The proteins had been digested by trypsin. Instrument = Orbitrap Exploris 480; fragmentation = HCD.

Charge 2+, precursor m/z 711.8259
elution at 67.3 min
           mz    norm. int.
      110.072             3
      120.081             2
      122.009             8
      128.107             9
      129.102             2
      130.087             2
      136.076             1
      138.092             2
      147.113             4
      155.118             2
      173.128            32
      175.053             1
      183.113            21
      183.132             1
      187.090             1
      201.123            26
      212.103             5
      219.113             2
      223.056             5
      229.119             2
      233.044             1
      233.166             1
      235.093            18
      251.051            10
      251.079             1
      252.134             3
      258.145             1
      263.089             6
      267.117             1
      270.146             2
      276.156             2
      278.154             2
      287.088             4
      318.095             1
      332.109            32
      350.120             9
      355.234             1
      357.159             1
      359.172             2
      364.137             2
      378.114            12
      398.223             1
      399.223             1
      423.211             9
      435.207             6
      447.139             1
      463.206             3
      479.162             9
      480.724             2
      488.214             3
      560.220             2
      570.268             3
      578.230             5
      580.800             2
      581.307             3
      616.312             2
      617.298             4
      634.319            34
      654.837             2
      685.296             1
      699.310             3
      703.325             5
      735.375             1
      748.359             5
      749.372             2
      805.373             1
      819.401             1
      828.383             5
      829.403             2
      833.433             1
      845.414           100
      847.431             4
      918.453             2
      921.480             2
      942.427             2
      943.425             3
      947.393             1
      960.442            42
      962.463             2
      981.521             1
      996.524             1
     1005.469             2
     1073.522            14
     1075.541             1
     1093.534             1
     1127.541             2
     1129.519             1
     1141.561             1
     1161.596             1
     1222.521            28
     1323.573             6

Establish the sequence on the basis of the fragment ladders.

The precursor is at m/z 711.8259, its charge is 2+, and its neutral mass is 1421.637 Da.

y ladder (C-terminus first), start = water + proton (19.018):
y1 147.113: +128.095 = K
y2 276.156: +129.043 = E
y ion 634.319: +358.163 = a gap, left open
y ion 748.359: +114.040 = N
y ion 845.414: +97.055 = P
y ion 960.442: +115.028 = D
y ion 1073.522: +113.080 = L/I
y ion 1222.521: +148.999 = C(+45.99)
y ion 1323.573: +101.052 = T
Gap between the last y ion and the whole peptide (MH+): 99.07 = V

With a proton (1.007) as the starting point, the b ladder from the N-terminus reads:
b2 201.123: +200.116 = a gap consistent with L/I + S, or T + V
b3 350.120: +148.997 = C(+45.99)
b4 463.206: +113.086 = L/I
b5 578.230: +115.024 = D

What the steps support is VTC[+45.9877]LDPN[gap 358.163]EK; they leave the rest open. Each L may be isoleucine.

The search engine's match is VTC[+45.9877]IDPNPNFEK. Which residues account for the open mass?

358.163: PNF, 358.164 by calculation
The whole peptide comes to 1421.632 Da, against 1421.637 measured.

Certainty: 99%
Peaks accounted for: 845.414 y7 | 960.442 y8 | 634.319 y5 | 332.109 b3-H2O | 173.128 a2 | 1222.521 y10 | 201.123 b2 | 183.113 b2-H2O | 235.093 int C[+45.9877]I-CO | 1073.522 y9 | 378.114 int C[+45.9877]ID | 251.051 int TC[+45.9877] | 423.211 y7^2 | 350.120 b3 | 479.162 int TC[+45.9877]ID | 263.089 int C[+45.9877]I | 1323.573 y11 | 435.207 a4 | 748.359 y6 | 212.103 int PN | 578.230 b5 | 828.383 y7-NH3 | 223.056 int TC[+45.9877]-CO | 617.298 y5-NH3 | 147.113 y1 | 488.214 int PNFE | 463.206 b4 | 699.310 int PNPNFE | 570.268 int PNPNF | 229.119 int ID | 120.081 imm F | 942.427 y8-H2O | 276.156 y2 | 364.137 int TC[+45.9877]I | 616.312 y5-H2O | 359.172 int PNF | 130.087 y1-NH3 | 129.102 y1-H2O | 480.724 y8^2 | 560.220 b5-H2O | 258.145 y2-H2O